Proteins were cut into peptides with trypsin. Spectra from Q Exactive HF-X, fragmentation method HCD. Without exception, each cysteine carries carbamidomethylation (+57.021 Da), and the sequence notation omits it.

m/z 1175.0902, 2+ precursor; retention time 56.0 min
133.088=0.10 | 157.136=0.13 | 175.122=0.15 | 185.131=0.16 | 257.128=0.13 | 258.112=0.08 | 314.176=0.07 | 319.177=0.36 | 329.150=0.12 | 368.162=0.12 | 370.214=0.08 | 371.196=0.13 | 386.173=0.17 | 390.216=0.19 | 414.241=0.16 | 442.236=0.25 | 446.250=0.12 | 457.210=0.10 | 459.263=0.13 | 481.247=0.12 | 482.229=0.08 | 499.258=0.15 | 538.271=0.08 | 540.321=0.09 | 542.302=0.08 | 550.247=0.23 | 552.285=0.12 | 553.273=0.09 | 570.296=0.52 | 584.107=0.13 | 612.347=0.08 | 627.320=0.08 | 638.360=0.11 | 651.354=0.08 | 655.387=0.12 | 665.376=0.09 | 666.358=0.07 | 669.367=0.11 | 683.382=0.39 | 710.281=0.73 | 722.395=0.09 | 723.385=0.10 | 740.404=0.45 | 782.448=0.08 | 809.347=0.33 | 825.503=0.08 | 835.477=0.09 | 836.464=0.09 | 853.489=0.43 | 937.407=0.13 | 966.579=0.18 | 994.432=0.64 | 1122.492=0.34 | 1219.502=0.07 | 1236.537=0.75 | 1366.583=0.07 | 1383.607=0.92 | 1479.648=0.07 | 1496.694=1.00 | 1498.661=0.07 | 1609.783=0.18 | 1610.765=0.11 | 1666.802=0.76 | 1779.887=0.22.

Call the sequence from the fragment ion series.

Precursor record: m/z 1175.0902 | charge 2+ | neutral mass 2348.166 Da.

y ladder from the C-terminus, baseline water + proton = 19.018:
y1 175.122: +156.104 = R
y3 319.177: +144.055 = a mass that would fit G + S
y4 390.216: +71.039 = A
y5 550.247: +160.031 = C(+57.02)
y6 710.281: +160.034 = C(+57.02)
y7 809.347: +99.066 = V
y8 937.407: +128.060 = Q
y9 994.432: +57.025 = G
y10 1122.492: +128.060 = Q
y11 1236.537: +114.045 = N
y12 1383.607: +147.070 = F
y13 1496.694: +113.087 = L/I
y14 1609.783: +113.089 = L/I
y15 1666.802: +57.019 = G
y16 1779.887: +113.085 = L/I
Taking the last y ion from MH+ leaves 569.29 = unidentified residues

Start at 1.007 (a proton) and follow the b series from the N-terminus:
b2 185.131: +184.124 = a mass that would fit A + L/I
b3 314.176: +129.045 = E
b4 371.196: +57.020 = G
b5 442.236: +71.040 = A
b6 570.296: +128.060 = Q
b7 683.382: +113.086 = L/I
b8 740.404: +57.022 = G
b9 853.489: +113.085 = L/I
b10 966.579: +113.090 = L/I

Result: [184.124]EGAQLGLLFNQGQVCCA[144.055]R, incomplete where a mass is shown. Mass does not tell L from I, so L stands for either.

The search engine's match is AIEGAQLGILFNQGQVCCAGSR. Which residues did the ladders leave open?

Gap 184.124 -> AI (184.121)
Gap 144.055 -> GS (144.053)
Its calculated mass is 2348.137 Da, and the precursor gives 2348.166.

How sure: confident
Annotated peaks:
* 157.136 = a2
* 175.122 = y1
* 185.131 = b2
* 257.128 = int. GAQ
* 258.112 = int. EGA
* 314.176 = b3
* 319.177 = y3
* 370.214 = int. GAQL
* 371.196 = b4
* 386.173 = int. EGAQ
* 390.216 = y4
* 414.241 = a5
* 442.236 = b5
* 542.302 = a6
* 550.247 = y5
* 552.285 = b6-H2O
* 553.273 = b6-NH3
* 570.296 = b6
* 655.387 = a7
* 665.376 = b7-H2O
* 666.358 = b7-NH3
* 683.382 = b7
* 710.281 = y6
* 722.395 = b8-H2O
* 740.404 = b8
* 809.347 = y7
* 835.477 = b9-H2O
* 836.464 = b9-NH3
* 853.489 = b9
* 937.407 = y8
* 966.579 = b10
* 994.432 = y9
* 1122.492 = y10
* 1219.502 = y11-NH3
* 1236.537 = y11
* 1366.583 = y12-NH3
* 1383.607 = y12
* 1496.694 = y13
* 1609.783 = y14
* 1666.802 = y15
* 1779.887 = y16